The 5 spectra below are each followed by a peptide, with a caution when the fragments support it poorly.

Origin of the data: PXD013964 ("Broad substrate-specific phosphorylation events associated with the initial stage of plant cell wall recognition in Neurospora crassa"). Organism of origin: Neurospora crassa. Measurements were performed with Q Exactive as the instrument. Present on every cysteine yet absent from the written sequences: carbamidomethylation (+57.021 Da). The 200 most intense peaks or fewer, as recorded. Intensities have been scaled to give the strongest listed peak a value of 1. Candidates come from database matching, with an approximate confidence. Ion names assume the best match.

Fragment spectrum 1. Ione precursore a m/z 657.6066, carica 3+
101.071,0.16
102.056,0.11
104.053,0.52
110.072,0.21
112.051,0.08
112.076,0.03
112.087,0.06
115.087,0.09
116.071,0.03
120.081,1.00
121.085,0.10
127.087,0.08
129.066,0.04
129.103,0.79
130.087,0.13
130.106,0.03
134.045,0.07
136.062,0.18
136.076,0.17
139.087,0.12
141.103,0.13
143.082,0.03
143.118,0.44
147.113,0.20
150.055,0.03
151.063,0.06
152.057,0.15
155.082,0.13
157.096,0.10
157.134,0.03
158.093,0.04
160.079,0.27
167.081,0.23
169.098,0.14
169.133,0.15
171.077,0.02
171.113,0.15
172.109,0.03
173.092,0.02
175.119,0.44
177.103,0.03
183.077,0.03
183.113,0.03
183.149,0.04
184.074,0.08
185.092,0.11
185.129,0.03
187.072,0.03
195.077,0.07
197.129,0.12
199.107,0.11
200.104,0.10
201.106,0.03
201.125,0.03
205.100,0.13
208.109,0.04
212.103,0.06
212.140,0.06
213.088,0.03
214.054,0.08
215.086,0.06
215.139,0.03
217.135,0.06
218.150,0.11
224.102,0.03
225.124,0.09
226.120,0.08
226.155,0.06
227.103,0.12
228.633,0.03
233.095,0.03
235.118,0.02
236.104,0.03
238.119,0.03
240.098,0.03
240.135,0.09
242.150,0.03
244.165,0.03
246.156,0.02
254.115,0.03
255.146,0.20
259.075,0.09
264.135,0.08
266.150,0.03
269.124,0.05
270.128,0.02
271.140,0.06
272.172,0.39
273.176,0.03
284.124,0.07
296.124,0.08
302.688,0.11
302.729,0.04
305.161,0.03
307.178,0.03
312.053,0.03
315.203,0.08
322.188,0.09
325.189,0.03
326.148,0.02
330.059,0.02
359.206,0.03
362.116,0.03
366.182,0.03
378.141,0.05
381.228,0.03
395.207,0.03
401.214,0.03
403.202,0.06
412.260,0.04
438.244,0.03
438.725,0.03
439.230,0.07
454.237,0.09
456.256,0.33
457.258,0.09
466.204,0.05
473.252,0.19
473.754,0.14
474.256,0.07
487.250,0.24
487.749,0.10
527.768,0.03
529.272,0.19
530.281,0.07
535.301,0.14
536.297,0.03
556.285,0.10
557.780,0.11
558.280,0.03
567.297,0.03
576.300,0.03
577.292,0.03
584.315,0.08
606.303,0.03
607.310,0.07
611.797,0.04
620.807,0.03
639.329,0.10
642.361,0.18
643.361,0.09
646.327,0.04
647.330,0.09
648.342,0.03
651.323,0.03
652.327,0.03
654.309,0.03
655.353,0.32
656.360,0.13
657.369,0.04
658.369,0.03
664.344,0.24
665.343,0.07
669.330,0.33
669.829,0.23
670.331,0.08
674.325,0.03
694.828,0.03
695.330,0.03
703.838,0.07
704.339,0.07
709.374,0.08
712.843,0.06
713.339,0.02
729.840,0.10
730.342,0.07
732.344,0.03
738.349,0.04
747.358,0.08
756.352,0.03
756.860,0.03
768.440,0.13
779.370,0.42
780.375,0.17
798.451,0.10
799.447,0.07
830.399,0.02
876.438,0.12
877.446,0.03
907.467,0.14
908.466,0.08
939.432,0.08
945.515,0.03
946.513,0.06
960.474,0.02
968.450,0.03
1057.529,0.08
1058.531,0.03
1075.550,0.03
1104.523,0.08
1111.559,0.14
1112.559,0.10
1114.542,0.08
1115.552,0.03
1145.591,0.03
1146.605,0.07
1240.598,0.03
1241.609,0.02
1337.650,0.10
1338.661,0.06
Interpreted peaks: [(175.12, "y1"), (322.19, "y2"), (535.30, "y4"), (664.34, "y5"), (779.37, "y6"), (907.47, "y7"), (454.24, "y7++"), (527.77, "y8++"), (1111.56, "y9"), (556.29, "y9++"), (1240.60, "y10"), (620.81, "y10++"), (1337.65, "y11"), (669.33, "y11++"), (233.10, "b2"), (158.09, "y1-NH3"), (305.16, "y2-NH3"), (646.33, "y5-H2O"), (611.80, "y10-H2O++"), (703.84, "y12-H3PO4++"), (747.36, "y13-H3PO4++"), (215.09, "b2-H2O"), (205.10, "a2"), (284.12, "internal PEG"), (674.33, "internal PEGFKD"), (102.06, "E immonium"), (104.05, "M immonium"), (112.09, "R-NH3 immonium"), (120.08, "F immonium"), (121.09, "F immonium 13C"), (536.30, "y4 13C"), (665.34, "y5 13C"), (669.83, "y11++ 13C"), (670.33, "y11++ 13C2"), (704.34, "y12-H3PO4++ 13C"), (780.38, "y6 13C"), (908.47, "y7 13C"), (1112.56, "y9 13C"), (1241.61, "y10 13C"), (1338.66, "y11 13C")]
Best candidate: MTM(ox)SS(ph)PEGFKDENVFR
ID confidence: 0.85
Other candidates: M(ox)TMSS(ph)PEGFKDENVFR, 0.05

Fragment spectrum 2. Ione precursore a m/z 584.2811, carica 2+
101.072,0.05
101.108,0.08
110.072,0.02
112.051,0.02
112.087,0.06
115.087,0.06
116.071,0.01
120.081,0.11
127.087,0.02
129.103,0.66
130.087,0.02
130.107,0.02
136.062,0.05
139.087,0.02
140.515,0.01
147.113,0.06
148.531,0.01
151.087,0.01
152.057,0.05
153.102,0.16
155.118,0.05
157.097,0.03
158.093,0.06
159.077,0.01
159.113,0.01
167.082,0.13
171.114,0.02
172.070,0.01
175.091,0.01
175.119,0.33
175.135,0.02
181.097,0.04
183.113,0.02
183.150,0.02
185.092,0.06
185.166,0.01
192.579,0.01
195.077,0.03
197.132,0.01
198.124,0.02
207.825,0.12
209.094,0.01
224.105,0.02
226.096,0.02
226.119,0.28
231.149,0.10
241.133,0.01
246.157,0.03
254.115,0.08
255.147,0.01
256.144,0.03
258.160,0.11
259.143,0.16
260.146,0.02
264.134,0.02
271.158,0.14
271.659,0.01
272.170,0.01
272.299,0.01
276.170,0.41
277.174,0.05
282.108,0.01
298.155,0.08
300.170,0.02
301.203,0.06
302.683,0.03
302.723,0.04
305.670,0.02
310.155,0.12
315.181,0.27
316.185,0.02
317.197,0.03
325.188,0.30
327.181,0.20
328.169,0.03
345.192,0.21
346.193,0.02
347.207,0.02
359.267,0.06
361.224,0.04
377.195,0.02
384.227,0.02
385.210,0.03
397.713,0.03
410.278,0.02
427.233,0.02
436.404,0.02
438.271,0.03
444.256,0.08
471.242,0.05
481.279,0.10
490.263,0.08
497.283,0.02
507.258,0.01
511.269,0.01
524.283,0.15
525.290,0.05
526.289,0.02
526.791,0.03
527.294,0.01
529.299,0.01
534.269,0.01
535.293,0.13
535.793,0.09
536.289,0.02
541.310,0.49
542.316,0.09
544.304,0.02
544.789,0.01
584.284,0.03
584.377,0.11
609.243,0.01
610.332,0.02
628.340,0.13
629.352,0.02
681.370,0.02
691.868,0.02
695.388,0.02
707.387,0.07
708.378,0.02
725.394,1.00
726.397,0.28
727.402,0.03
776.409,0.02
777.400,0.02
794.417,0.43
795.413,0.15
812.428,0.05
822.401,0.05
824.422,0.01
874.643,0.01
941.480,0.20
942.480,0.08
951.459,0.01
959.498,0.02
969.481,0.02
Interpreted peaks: [(175.12, "y1"), (246.16, "y2"), (347.21, "y3"), (444.26, "y4"), (541.31, "y5"), (271.16, "y5++"), (628.34, "y6"), (725.39, "y7"), (276.17, "b2"), (158.09, "y1-NH3"), (427.23, "y4-NH3"), (524.28, "y5-NH3"), (610.33, "y6-H2O"), (305.67, "y6-H2O++"), (707.39, "y7-H2O"), (794.42, "y8-H3PO4"), (397.71, "y8-H3PO4++"), (941.48, "y9-H3PO4"), (471.24, "y9-H3PO4++"), (258.16, "b2-H2O"), (259.14, "b2-NH3"), (345.19, "b3-H3PO4"), (609.24, "b5-H2O"), (824.42, "b8-H3PO4"), (101.11, "a1"), (535.29, "p-H3PO4++"), (584.28, "p++"), (157.10, "internal PS-CO"), (167.08, "internal PS-H2O"), (185.09, "internal PS"), (112.09, "R-NH3 immonium"), (120.08, "F immonium"), (260.15, "b2-NH3 13C"), (271.66, "y5++ 13C"), (277.17, "b2 13C"), (346.19, "b3-H3PO4 13C"), (525.29, "y5-NH3 13C"), (526.29, "y5-NH3 13C2"), (527.29, "y5-NH3 13C3"), (535.79, "p-H3PO4++ 13C"), (536.29, "p-H3PO4++ 13C2"), (542.32, "y5 13C"), (629.35, "y6 13C"), (708.38, "y7-H2O 13C"), (726.40, "y7 13C"), (727.40, "y7 13C2"), (795.41, "y8-H3PO4 13C"), (942.48, "y9-H3PO4 13C")]
Best candidate: KFS(ph)PSPPTAR
ID confidence: 0.99

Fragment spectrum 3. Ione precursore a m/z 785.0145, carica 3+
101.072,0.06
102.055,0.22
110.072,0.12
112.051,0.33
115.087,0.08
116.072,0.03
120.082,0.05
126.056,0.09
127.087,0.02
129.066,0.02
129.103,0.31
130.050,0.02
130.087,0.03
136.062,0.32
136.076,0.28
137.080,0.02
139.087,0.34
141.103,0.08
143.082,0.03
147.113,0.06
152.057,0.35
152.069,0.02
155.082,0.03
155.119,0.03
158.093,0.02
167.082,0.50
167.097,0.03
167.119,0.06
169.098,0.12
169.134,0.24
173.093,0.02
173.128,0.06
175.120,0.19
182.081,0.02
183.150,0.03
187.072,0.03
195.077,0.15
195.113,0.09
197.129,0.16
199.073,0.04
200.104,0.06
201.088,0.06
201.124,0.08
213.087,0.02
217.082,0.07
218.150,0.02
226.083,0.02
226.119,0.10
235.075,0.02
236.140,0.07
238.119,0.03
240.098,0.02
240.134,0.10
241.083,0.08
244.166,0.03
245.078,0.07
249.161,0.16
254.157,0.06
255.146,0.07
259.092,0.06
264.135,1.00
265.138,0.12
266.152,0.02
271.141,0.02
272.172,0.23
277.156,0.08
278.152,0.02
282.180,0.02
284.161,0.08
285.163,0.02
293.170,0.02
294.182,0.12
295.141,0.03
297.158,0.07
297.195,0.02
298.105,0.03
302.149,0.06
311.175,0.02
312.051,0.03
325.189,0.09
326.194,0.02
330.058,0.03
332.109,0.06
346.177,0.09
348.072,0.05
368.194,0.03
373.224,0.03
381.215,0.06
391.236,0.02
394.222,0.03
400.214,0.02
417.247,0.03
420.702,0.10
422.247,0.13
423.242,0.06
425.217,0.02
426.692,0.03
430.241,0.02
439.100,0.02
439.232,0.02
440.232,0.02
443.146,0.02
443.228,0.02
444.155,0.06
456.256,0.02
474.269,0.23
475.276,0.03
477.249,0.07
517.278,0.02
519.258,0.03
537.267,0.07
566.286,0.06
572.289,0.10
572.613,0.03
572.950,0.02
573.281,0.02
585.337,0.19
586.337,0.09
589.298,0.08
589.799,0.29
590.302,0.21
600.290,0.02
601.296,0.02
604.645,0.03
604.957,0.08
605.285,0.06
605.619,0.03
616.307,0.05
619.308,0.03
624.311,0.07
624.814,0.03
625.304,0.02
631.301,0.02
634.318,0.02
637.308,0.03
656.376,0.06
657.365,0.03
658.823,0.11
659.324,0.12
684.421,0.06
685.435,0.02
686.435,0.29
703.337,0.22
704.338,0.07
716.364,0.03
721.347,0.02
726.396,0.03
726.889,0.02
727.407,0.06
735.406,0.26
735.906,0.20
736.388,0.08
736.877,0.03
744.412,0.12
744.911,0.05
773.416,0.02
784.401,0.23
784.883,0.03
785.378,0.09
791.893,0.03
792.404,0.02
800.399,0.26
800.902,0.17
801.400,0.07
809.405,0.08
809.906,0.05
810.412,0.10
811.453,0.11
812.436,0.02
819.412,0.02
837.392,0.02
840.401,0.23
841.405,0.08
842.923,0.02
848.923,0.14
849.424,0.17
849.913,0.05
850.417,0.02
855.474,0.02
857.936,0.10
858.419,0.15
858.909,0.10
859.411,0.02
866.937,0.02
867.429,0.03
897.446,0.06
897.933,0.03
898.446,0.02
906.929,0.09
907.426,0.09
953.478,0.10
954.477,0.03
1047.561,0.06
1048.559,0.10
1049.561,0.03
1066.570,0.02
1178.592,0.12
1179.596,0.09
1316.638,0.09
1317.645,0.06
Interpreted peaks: [(175.12, "y1"), (272.17, "y2"), (373.22, "y3"), (474.27, "y4"), (589.30, "y5"), (703.34, "y6"), (840.40, "y7"), (420.70, "y7++"), (953.48, "y8"), (477.25, "y8++"), (1178.59, "y10"), (589.80, "y10++"), (906.93, "y16++"), (637.31, "y17+++"), (277.16, "b2"), (444.16, "b3"), (158.09, "y1-NH3"), (254.16, "y2-H2O"), (255.15, "y2-NH3"), (456.26, "y4-H2O"), (624.31, "y11-H3PO4++"), (809.41, "y15-H3PO4++"), (857.94, "y16-H3PO4++"), (897.93, "y16-H2O++"), (346.18, "b3-H3PO4"), (443.23, "b4-H3PO4"), (249.16, "a2"), (266.15, "internal PVS-H2O"), (284.16, "internal PVS"), (294.18, "internal PPV"), (381.22, "internal PPVS"), (391.24, "internal PPPV"), (590.30, "internal PQLHN"), (101.07, "Q immonium"), (110.07, "H immonium"), (136.08, "Y immonium"), (137.08, "Y immonium 13C"), (285.16, "internal PVS 13C"), (475.28, "y4 13C"), (624.81, "y11-H3PO4++ 13C"), (625.30, "y11-H3PO4++ 13C2"), (704.34, "y6 13C"), (809.91, "y15-H3PO4++ 13C"), (810.41, "y15-H3PO4++ 13C2"), (841.41, "y7 13C"), (898.45, "y16-H2O++ 13C"), (907.43, "y16++ 13C"), (954.48, "y8 13C"), (1179.60, "y10 13C")]
Best candidate: IYS(ph)PPPVSSS(ph)PQLHNDTTPR
ID confidence: 0.90

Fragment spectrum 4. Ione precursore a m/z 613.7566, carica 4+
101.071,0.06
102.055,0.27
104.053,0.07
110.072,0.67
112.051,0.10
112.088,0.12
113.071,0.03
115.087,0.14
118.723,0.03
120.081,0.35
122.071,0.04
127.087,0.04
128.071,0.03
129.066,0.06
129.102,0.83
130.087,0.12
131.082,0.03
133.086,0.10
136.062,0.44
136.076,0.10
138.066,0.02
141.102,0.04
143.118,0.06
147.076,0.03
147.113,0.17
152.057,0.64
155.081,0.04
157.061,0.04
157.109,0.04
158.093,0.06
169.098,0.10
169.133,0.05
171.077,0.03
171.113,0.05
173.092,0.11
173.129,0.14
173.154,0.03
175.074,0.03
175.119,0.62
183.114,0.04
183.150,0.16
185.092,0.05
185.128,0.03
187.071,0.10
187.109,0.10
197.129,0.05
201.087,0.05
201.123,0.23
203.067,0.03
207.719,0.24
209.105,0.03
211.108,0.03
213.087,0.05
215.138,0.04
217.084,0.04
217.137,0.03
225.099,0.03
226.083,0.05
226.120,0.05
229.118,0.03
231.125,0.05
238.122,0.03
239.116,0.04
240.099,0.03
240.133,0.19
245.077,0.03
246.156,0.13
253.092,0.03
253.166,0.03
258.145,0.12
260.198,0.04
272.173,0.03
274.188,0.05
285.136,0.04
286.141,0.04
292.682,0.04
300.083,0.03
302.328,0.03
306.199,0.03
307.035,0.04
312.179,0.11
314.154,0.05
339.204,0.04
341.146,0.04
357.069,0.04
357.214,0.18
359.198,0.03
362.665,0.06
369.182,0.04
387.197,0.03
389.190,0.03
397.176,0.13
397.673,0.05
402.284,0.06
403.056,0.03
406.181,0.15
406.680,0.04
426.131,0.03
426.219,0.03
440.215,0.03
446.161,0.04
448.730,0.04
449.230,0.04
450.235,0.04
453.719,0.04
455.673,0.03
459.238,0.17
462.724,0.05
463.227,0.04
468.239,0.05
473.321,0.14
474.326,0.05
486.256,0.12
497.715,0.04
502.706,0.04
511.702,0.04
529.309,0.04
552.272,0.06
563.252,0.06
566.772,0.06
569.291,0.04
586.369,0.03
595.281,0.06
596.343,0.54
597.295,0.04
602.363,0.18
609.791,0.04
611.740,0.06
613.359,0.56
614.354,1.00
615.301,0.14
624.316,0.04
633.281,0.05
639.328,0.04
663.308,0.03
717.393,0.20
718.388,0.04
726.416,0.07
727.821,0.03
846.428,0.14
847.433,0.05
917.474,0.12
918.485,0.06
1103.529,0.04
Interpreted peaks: none made
Best candidate: unassigned

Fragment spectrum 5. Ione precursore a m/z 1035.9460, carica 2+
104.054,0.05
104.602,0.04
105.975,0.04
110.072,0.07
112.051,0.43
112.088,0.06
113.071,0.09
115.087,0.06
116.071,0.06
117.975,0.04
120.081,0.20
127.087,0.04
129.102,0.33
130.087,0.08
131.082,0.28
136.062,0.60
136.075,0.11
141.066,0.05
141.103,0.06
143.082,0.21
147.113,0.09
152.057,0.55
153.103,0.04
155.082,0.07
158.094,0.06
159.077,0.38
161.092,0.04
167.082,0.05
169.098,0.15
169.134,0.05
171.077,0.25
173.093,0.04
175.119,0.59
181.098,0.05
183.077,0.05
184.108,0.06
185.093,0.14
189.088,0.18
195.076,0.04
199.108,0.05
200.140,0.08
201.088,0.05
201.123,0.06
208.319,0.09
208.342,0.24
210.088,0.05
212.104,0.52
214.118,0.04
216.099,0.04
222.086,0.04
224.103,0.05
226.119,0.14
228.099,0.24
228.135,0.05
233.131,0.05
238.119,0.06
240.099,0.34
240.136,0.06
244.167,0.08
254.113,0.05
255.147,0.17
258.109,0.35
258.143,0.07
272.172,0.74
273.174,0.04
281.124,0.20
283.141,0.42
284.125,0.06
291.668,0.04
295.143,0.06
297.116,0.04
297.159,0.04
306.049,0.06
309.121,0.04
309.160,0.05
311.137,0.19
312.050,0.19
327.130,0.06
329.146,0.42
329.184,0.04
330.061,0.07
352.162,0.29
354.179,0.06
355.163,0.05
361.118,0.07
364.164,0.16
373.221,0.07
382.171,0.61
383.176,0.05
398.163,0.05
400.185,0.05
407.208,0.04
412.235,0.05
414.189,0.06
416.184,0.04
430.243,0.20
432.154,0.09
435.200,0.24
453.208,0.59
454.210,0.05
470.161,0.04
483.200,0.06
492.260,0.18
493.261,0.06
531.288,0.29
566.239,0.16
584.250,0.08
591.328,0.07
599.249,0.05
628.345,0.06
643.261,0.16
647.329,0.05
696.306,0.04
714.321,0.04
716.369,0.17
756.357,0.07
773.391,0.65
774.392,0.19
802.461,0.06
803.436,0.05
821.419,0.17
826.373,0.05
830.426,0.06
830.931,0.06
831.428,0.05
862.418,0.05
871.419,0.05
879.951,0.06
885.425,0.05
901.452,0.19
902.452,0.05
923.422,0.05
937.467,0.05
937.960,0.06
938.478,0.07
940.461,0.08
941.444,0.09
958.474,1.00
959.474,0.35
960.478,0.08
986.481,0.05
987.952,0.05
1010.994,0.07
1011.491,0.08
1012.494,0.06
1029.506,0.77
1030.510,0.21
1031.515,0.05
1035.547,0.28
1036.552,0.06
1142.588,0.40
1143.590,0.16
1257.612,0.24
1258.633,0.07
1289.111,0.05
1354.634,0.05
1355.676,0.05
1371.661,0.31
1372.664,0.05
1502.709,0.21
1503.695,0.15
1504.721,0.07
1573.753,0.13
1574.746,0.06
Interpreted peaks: [(175.12, "y1"), (272.17, "y2"), (373.22, "y3"), (430.24, "y4"), (531.29, "y5"), (716.37, "y7"), (773.39, "y8"), (901.45, "y9"), (958.47, "y10"), (1029.51, "y11"), (1142.59, "y12"), (1257.61, "y13"), (1371.66, "y14"), (1502.71, "y15"), (1573.75, "y16"), (189.09, "b2"), (158.09, "y1-NH3"), (255.15, "y2-NH3"), (412.24, "y4-H2O"), (756.36, "y8-NH3"), (940.46, "y10-H2O"), (941.44, "y10-NH3"), (1354.63, "y14-NH3"), (171.08, "b2-H2O"), (258.11, "b3-H3PO4"), (329.15, "b4-H3PO4"), (400.19, "b5-H3PO4"), (161.09, "a2"), (115.09, "internal AA-CO"), (131.08, "internal TG-CO"), (141.07, "internal TG-H2O"), (143.08, "internal AA"), (159.08, "internal TG"), (181.10, "internal TP-H2O"), (199.11, "internal TP"), (214.12, "internal AAA"), (361.12, "internal MND"), (432.15, "internal AMND"), (104.05, "M immonium"), (112.09, "R-NH3 immonium"), (273.17, "y2 13C"), (774.39, "y8 13C"), (902.45, "y9 13C"), (959.47, "y10 13C"), (960.48, "y10 13C2"), (1030.51, "y11 13C"), (1031.52, "y11 13C2"), (1143.59, "y12 13C"), (1258.63, "y13 13C"), (1372.66, "y14 13C"), (1503.70, "y15 13C"), (1504.72, "y15 13C2"), (1574.75, "y16 13C")]
Best candidate: TSS(ph)AAAMNDLAGQGGQTGTPR
ID confidence: 0.85
Other candidates: TS(ph)SAAAMNDLAGQGGQTGTPR, 0.10